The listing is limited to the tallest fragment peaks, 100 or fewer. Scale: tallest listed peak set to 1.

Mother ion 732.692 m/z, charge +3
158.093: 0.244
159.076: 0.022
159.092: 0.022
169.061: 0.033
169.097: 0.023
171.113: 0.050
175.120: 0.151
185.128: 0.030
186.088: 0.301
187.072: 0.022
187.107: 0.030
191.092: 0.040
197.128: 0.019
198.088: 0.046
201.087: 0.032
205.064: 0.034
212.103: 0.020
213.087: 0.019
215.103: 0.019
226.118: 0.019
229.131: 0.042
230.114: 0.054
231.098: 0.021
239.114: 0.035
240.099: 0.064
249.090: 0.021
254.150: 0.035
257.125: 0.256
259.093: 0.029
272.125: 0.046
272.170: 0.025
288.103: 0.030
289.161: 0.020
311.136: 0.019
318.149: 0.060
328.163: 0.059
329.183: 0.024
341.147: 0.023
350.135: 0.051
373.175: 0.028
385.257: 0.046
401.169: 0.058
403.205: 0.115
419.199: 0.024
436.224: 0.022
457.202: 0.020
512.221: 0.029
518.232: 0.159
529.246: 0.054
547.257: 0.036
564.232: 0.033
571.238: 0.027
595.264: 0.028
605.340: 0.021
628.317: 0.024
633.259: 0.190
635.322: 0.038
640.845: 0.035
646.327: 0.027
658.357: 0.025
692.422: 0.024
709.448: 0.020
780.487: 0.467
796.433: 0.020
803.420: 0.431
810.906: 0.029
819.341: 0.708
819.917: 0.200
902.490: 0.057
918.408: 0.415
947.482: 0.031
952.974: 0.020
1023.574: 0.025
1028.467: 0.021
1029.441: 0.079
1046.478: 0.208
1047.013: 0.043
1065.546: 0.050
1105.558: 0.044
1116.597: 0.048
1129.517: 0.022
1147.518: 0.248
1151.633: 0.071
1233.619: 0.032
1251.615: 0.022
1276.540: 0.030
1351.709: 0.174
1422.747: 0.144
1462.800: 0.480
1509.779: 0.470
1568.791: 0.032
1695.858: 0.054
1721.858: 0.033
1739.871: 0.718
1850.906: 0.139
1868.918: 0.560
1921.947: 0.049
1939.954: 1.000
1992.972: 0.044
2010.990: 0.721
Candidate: NAAAETESAAEQAGDAPARPLR, very strong
PTMs: none; Calculated monoisotopic mass: 2195.0567 Da; Intensity explained: 59%; Bond coverage: 15 of 21; Stretches of unproven order: N1-A2, A13-D15, P17-R19, P20-L21
Fragment assignments: 158.093 -> a2; 159.076 -> SA internal; 169.061 -> b2-17; 169.097 -> AP internal; 175.120 -> y1; 186.088 -> b2; 187.072 -> DA internal; 201.087 -> AE internal; 212.103 -> SAA-18 internal; 213.087 -> ET-18 internal; 229.131 -> a3; 230.114 -> SAA internal; 231.098 -> ET internal; 239.114 -> b3-18; 240.099 -> b3-17; 257.125 -> b3; 272.125 -> AAE internal; 311.136 -> b4-17; 328.163 -> b4; 341.147 -> GDAP internal; 373.175 -> AAET internal; 385.257 -> y3; 457.202 -> b5; 640.845 -> y12^2; 692.422 -> y6-17; 709.448 -> y6; 780.487 -> y7; 810.906 -> y16-18^2; 819.917 -> y16^2; 1023.574 -> y10; 1151.633 -> y11; 1351.709 -> y13; 1422.747 -> y14; 1509.779 -> y15; 1721.858 -> y17-18; 1739.871 -> y17; 1850.906 -> y18-18; 1868.918 -> y18; 1921.947 -> y19-18; 1939.954 -> y19; 1992.972 -> y20-18; 2010.990 -> y20

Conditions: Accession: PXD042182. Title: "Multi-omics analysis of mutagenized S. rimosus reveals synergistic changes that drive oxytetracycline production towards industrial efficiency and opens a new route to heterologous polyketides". Sample from Streptomyces rimosus subsp. rimosus. Experimental condition: material: cells. For digestion, trypsin was used. For these measurements the instrument was Q Exactive HF. The peak lists were processed by MaxQuant, which moves fragments of known charge to their 1+ m/z.